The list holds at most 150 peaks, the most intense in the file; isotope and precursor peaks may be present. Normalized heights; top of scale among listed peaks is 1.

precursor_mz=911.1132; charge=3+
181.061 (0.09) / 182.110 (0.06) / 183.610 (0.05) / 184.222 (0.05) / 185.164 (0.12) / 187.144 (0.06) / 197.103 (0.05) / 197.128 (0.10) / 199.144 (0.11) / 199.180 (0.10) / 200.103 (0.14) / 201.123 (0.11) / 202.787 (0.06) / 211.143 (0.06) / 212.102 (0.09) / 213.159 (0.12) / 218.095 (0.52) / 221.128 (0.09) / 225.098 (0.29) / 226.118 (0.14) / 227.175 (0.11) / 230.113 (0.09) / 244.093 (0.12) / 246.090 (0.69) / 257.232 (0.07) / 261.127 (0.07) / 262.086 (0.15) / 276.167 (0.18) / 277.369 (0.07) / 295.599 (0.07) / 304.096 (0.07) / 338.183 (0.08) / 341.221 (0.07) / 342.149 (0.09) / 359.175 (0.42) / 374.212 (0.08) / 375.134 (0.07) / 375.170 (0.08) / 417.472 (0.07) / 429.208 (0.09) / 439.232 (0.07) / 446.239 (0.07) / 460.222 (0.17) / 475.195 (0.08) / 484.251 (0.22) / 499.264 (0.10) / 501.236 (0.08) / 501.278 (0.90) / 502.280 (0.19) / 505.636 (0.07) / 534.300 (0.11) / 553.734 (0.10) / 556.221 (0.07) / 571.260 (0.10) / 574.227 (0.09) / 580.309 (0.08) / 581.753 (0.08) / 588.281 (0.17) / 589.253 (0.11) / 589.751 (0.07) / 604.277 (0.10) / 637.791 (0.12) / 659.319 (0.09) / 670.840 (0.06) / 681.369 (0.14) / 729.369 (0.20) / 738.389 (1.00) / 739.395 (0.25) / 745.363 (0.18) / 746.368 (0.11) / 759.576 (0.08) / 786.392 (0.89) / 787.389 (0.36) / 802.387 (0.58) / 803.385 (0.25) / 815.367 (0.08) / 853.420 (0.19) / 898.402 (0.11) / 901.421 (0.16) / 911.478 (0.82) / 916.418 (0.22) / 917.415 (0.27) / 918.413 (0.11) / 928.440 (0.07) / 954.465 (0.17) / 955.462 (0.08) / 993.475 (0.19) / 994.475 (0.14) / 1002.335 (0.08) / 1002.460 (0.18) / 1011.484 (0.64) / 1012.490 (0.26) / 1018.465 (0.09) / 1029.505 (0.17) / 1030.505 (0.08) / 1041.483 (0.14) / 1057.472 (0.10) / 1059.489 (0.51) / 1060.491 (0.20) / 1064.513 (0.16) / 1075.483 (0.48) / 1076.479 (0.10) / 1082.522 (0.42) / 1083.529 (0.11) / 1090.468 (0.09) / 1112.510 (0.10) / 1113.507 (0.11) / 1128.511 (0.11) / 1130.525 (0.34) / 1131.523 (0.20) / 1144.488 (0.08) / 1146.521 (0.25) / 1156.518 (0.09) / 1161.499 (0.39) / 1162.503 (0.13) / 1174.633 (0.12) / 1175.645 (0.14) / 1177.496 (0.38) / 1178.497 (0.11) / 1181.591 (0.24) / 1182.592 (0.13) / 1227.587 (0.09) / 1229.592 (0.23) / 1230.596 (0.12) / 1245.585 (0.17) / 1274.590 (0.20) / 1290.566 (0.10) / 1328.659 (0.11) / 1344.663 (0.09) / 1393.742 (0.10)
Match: NMITGAAQMDGAILVVAGTDGPM(+15.99)PQTR
Estimated confidence: 65%
Alternatives: NMITGAAQM(+15.99)DGAILVVAGTDGPMPQTR (confidence 30%)
The site of the modification is ambiguous.
Species: Chlorobaculum tepidum
Fragment assignments for the leading candidate:
200.10: int. GAA
212.10: int. TGA-H2O
218.10: a2
230.11: int. TGA
244.09: int. DGA
246.09: b2
276.17: y2
304.10: int. MDG
342.15: b3-NH3
359.18: b3
375.13: int. QMD
460.22: b4
484.25: y4-NH3
501.28: y4
502.28: y4 M+1
571.26: b6-NH3
588.28: b6
659.32: b7
681.37: y6-CH4SO
729.37: y14^2
738.39: y7-CH4SO
739.40: y7-CH4SO M+1
745.36: y6
746.37: y6 M+1
802.39: y7
803.39: y7 M+1
853.42: y8-CH4SO
917.42: y8
918.41: y8 M+1
954.47: y9-CH4SO
955.46: y9-CH4SO M+1
1011.48: y10-CH4SO
1012.49: y10-CH4SO M+1
1018.47: y9
1057.47: y10-H2O
1075.48: y10
1076.48: y10 M+1
1082.52: y11-CH4SO
1083.53: y11-CH4SO M+1
1090.47: b11
1128.51: y11-H2O
1144.49: b12-NH3
1146.52: y11
1161.50: b12
1162.50: b12 M+1
1181.59: y12-CH4SO
1182.59: y12-CH4SO M+1
1227.59: y12-H2O
1245.59: y12
1274.59: b13
1344.66: y13
1393.74: y14-CH4SO

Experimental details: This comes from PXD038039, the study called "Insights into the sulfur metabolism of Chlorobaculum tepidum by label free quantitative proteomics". The sample comes from Chlorobaculum tepidum TLS. The sample: material: whole cell lysate; time: 20 hours post incubation. The proteins underwent trypsin digestion. Fragmentation used: HCD.